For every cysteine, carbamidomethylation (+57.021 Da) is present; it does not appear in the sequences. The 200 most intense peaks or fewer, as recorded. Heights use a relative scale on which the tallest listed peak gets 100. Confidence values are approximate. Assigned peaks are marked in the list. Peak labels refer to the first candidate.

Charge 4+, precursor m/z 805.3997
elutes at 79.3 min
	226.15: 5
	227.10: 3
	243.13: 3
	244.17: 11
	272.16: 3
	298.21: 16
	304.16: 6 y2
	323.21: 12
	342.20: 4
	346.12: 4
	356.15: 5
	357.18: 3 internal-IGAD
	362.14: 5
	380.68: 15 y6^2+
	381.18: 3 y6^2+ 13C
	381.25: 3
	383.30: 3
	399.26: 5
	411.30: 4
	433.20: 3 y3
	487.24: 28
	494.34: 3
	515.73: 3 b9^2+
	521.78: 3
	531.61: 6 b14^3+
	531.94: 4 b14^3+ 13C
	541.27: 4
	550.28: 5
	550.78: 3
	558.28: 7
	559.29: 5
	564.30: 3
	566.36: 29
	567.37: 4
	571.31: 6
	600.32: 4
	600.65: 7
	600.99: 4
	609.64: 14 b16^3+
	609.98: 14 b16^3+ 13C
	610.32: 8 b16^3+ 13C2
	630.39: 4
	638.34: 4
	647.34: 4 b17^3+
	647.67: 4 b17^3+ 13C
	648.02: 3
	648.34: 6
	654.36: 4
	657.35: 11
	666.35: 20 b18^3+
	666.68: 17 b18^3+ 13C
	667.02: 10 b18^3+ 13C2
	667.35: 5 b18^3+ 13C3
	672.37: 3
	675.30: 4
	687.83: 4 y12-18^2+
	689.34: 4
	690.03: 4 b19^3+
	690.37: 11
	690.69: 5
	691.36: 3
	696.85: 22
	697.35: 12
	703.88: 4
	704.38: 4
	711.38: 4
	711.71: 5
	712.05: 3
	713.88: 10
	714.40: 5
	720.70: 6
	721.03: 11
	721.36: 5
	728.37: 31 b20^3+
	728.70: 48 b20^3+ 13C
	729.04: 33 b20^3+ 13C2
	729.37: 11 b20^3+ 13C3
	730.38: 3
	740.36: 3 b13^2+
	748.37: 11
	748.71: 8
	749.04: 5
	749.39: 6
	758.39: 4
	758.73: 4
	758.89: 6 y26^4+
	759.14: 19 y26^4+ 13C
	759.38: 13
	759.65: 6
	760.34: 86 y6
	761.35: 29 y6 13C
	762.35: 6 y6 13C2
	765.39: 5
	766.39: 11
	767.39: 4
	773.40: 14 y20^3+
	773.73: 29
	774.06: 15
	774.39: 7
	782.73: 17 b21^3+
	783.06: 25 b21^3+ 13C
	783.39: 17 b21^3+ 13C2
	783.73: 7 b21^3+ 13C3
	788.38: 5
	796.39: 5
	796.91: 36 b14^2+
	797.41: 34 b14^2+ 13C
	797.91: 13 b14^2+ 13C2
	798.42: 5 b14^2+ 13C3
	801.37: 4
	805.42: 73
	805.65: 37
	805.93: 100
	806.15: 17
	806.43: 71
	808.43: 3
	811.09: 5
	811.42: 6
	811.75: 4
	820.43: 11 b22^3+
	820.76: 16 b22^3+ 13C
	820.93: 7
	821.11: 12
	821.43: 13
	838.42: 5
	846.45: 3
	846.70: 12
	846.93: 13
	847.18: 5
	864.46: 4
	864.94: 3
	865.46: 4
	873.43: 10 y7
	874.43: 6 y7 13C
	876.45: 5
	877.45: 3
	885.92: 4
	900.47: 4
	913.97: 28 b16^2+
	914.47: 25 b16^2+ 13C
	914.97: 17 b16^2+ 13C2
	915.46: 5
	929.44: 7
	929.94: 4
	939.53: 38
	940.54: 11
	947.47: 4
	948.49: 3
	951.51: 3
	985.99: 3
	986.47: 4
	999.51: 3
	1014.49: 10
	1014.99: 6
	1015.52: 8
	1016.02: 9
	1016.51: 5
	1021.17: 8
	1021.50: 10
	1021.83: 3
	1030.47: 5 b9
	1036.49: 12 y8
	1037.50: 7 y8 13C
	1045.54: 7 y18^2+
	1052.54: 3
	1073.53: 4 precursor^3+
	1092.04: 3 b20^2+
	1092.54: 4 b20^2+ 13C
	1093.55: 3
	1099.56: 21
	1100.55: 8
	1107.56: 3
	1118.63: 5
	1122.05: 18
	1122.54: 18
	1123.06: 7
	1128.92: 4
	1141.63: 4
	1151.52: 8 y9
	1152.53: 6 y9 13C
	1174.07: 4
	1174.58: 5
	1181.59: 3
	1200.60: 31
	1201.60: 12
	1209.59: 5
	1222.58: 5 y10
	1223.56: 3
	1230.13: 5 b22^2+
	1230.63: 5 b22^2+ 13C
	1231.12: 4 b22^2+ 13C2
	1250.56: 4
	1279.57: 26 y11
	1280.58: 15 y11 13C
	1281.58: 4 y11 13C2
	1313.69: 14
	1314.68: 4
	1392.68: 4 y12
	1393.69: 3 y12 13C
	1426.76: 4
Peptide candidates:
1) ADFREPNAEVPRPIPHIGADYIPTEEER - 0.90
Precursor mass error: -3.0 ppm
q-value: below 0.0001
Precursor neutral mass: 3217.570 Da

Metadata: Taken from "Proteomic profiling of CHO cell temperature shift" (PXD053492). Sampled organism(s): Cricetulus griseus. Conditions of this sample: strain: CHO-K1 (monoclonal antibody producing); material: cells; medium: SFM-II; treatment: 37 °C (no shift). Peptides were produced with trypsin as the protease. Instrument and fragmentation method: Orbitrap Eclipse, HCD.